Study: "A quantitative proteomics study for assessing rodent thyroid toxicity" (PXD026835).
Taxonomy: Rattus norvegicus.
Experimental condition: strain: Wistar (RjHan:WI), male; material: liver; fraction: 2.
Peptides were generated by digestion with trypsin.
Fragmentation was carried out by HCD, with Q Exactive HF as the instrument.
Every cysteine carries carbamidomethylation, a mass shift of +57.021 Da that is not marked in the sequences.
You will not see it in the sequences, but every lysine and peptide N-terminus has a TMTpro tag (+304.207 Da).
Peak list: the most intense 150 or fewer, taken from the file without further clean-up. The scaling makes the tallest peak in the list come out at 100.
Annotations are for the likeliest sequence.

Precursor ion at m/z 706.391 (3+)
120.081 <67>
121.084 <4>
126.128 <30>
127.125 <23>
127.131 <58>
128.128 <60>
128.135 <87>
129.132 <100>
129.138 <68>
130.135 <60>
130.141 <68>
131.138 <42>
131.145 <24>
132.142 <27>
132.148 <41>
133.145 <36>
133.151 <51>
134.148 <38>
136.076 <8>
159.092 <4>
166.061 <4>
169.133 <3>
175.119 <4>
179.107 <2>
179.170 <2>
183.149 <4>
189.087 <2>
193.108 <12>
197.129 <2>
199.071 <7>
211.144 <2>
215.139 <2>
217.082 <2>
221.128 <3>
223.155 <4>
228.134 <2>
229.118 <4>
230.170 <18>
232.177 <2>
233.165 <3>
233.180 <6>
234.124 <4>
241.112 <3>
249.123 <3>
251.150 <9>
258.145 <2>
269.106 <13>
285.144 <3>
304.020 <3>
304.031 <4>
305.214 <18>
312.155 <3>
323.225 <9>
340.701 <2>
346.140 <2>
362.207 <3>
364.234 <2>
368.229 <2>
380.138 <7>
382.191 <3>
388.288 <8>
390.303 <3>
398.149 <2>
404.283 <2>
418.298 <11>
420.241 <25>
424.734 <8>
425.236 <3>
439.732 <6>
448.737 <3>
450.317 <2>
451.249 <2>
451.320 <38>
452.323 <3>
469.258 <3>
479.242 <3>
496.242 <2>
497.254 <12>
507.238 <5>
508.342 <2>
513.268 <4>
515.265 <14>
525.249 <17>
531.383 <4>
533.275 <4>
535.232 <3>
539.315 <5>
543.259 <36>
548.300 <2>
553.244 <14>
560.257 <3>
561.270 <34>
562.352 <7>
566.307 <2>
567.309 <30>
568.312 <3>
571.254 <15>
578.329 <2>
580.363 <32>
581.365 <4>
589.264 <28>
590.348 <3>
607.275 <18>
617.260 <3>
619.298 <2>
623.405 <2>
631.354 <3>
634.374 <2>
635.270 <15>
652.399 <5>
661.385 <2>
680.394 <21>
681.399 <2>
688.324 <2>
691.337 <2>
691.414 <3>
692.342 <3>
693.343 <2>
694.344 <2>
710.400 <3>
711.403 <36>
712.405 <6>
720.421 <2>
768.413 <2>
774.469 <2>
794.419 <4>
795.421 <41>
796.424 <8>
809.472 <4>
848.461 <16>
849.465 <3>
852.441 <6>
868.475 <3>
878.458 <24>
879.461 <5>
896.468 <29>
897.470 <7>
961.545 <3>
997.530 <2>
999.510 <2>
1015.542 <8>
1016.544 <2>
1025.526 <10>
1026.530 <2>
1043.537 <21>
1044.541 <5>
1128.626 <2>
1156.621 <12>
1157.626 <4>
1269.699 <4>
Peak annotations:
120.081,imm F
121.084,imm F M+1
126.128,tag reporter
127.125,tag reporter
127.131,tag reporter
128.128,tag reporter
128.135,tag reporter
129.132,tag reporter
129.138,tag reporter
130.135,tag reporter
130.141,tag reporter
131.138,tag reporter
131.145,tag reporter
132.142,tag reporter
132.148,tag reporter
133.145,tag reporter
133.151,tag reporter
134.148,tag reporter
189.087,internal-DT-CO
199.071,internal-DT-H2O
217.082,internal-DT
221.128,internal-TF-CO
223.155,internal-LH-CO
229.118,internal-ID
241.112,internal-HM-CO
249.123,internal-TF
251.150,internal-LH
269.106,internal-HM
305.214,intact tag
362.207,internal-TFL
364.234,internal-LLH
380.138,internal-HME-H2O
382.191,internal-LHM
398.149,internal-HME
420.241,b1
424.734,y4(2+)
425.236,y4(2+) M+1
451.320,y1
452.323,y1 M+1
539.315,a2
562.352,y2-H2O
567.309,b2
568.312,b2 M+1
580.363,y2
581.365,y2 M+1
652.399,a3
680.394,b3
681.399,b3 M+1
711.403,y3
712.405,y3 M+1
795.421,b4
796.424,b4 M+1
848.461,y4
849.465,y4 M+1
868.475,a5
878.458,b5-H2O
879.461,b5-H2O M+1
896.468,b5
897.470,b5 M+1
961.545,y5
1015.542,a6
1016.544,a6 M+1
1025.526,b6-H2O
1026.530,b6-H2O M+1
1043.537,b6
1044.541,b6 M+1
1128.626,a7
1156.621,b7
1157.626,b7 M+1
1269.699,b8
Interpretation: DFIDTFLLHMEK (very high)
Modified residues: only the fixed ones; Molecular formula: C86[13C]14H155N17[15N]4O26S; Calculated mass: 2116.1524 Da; Share of listed intensity explained: 76%; Species: Rattus norvegicus; Measured neutral mass: 2116.151 Da; Stretches of unproven order: none